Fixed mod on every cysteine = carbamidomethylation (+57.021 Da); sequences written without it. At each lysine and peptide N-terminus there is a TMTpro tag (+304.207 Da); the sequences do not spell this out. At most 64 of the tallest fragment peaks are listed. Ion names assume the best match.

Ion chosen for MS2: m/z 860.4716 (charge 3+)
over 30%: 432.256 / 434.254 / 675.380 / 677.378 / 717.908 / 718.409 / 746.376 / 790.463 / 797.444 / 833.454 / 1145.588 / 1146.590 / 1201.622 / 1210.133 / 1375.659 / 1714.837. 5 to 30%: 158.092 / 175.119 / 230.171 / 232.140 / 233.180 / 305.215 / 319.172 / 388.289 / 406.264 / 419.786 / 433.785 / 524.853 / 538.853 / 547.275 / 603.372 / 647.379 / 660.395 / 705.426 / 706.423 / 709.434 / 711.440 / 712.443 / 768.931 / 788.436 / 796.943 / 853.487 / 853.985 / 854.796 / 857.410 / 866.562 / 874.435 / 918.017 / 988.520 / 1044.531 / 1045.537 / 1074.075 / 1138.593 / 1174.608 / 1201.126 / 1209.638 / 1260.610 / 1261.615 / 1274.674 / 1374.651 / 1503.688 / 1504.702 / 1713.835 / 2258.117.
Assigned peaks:
y1	175.12
y2	232.14
y3	319.17
y4	432.26
y5	547.28
y7	746.38
y8	874.44
y10	1044.53
y11	1145.59
y12	1260.61
y13	1374.65
y14	1503.69
y16	1713.84
y16 2+	857.41
b1	434.25
b2	866.56
b2 2+	433.79
b4 2+	538.85
b5 2+	603.37
b6 2+	660.40
b7 2+	717.91
b9 2+	796.94
b10 2+	853.49
y1-NH3	158.09
b9-NH3 2+	788.44
a1	406.26
p-NH3 3+	854.80
cleaved tag	305.22
b7 2+ iso1	718.41
b9 2+ iso1	797.44
b10 2+ iso1	853.99
y10 iso1	1045.54
y11 iso1	1146.59
y12 iso1	1261.62
y13 iso1	1375.66
y14 iso1	1504.70
Suggested sequence: EKPLENDTGLQAQDISGR
Est. probability: 99%
Modified residues: only the fixed ones
Formula: C97[13C]14H185N27[15N]4O38
Calculated mass: 2578.3848 Da
Backbone bonds with an ion: 15 of 17
Protein match: RanBP2-like and GRIP domain-containing protein 3 (RGPD3, A6NKT7)
Location: 938-955
Neutral mass: 2578.393 Da
Order taken from the database: P3-L4, A12-Q13

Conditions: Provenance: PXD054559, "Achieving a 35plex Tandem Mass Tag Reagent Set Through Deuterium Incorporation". The sample was sourced from Homo sapiens. Sample details: material: cells. The digesting enzyme was trypsin. The method of fragmentation was HCD.